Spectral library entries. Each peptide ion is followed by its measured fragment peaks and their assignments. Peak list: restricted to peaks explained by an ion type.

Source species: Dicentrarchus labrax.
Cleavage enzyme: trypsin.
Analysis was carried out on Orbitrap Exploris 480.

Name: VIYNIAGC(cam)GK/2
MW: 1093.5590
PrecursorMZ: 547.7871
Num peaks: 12
129.102 86 y(1)-H2O
130.086 48 y(1)-NH3
133.043 30 imm(C(cam))
136.076 46 imm(Y)
147.113 87 y(1)
185.165 100 a(2)
213.160 35 b(2)
364.167 17 y(3)
421.187 30 y(4)
492.224 55 y(5)
719.350 35 y(7)
882.414 72 y(8)
Reliability: 99%

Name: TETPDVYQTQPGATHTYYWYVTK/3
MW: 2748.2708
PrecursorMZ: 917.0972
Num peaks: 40
129.102 8 y(1)-H2O
136.076 18 imm(Y)
147.113 12 y(1)
203.103 50 a(2)
213.087 44 b(2)-H2O
230.114 8 int(QT)
231.097 100 b(2)
248.160 29 y(2)
292.129 15 int(YQ)
312.155 35 int(PDV)
314.134 19 b(3)-H2O
332.145 24 b(3)
347.229 13 y(3)
413.204 11 int(TPDV)
475.218 8 int(PDVY)
510.292 13 y(4)
603.278 11 int(PDVYQ)
625.284 7 b(6)-H2O
643.294 6 b(6)
696.371 8 y(5)
704.323 8 int(PDVYQT)
793.886 40 y(13)²⁺
806.722 13 y(20)³⁺
848.904 7 y(14)-H2O²⁺
849.406 15 y(14)-NH3²⁺
859.430 8 y(6)
908.440 14 y(15)²⁺
963.453 6 y(16)-H2O²⁺
963.954 14 y(16)-NH3²⁺
972.462 8 y(16)²⁺
1022.495 8 y(7)
1045.493 6 y(17)-NH3²⁺
1054.006 22 y(17)²⁺
1103.540 7 y(18)²⁺
1123.545 12 y(8)
1209.573 16 y(20)²⁺
1260.609 12 y(9)
1361.664 8 y(10)
1586.767 58 y(13)
1697.806 6 y(14)-NH3
Reliability: 99%

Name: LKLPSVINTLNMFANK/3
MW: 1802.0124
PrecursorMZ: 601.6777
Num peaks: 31
120.081 81 imm(F)
129.102 100 y(1)-H2O
130.086 12 y(1)-NH3
147.113 23 y(1)
169.133 23 b(3)-H2O²⁺
185.092 13 int(PS)
216.099 10 int(NT)
228.135 12 int(IN)
242.185 23 b(2)
246.091 8 int(NM)
261.156 32 y(2)
266.152 9 int(PSV-H2O)
270.180 14 b(5)²⁺
284.161 15 int(PSV)
332.193 22 y(3)
355.270 18 b(3)
393.158 8 int(NMF)
397.246 9 int(LPSV)
479.261 27 y(4)
610.303 20 y(5)
638.424 35 b(6)
707.322 9 y(6)-NH3
724.343 63 y(6)
751.510 10 b(7)
837.428 23 y(7)
865.537 10 b(8)
938.466 13 y(8)
966.604 9 b(9)
1034.516 8 y(9)-H2O
1035.507 12 y(9)-NH3
1052.525 24 y(9)
Reliability: 99%

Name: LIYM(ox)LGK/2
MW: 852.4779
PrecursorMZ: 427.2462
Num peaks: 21
129.102 27 y(1)-H2O
130.086 12 y(1)-NH3
136.076 17 imm(Y)
143.119 6 int(LG-CO)
147.113 20 y(1)
171.114 5 int(LG)
186.124 3 y(2)-H2O
199.180 100 a(2)
204.134 12 y(2)
227.177 13 b(2)
311.106 17 int(YM(ox))
317.218 26 y(3)
400.257 5 y(4)-CH4SO
424.192 9 int(IYM(ox))
464.256 11 y(4)
481.210 3 int(YM(ox)LG)
563.320 48 y(5)-CH4SO
627.317 78 y(5)
650.354 4 b(5)
676.404 13 y(6)-CH4SO
740.408 19 y(6)
Reliability: 99%

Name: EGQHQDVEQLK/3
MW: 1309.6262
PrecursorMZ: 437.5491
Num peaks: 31
129.102 56 y(1)-H2O
130.086 26 y(1)-NH3
147.113 56 y(1)
169.061 22 b(2)-H2O
186.087 10 int(GQ)
240.098 18 int(EQ-H2O)
242.187 6 y(2)-H2O
258.108 24 int(EQ)
260.197 39 y(2)
266.125 8 int(QH)
297.120 11 b(3)-H2O
339.134 11 b(6)-H2O²⁺
370.244 18 y(3)-H2O
371.231 26 y(3)-NH3
381.150 10 int(HQD)
388.254 21 y(3)
434.178 27 b(4)-H2O
451.204 12 int(GQHQ)
498.757 15 y(8)²⁺
499.288 66 y(4)-H2O
517.298 84 y(4)
554.278 9 y(9)-NH3²⁺
562.237 27 b(5)-H2O
591.301 7 y(10)²⁺
616.369 17 y(5)
677.264 100 b(6)-H2O
731.391 8 y(6)
776.341 13 b(7)-H2O
777.328 6 b(7)-NH3
842.429 6 y(7)-NH3
859.462 6 y(7)
Reliability: 99%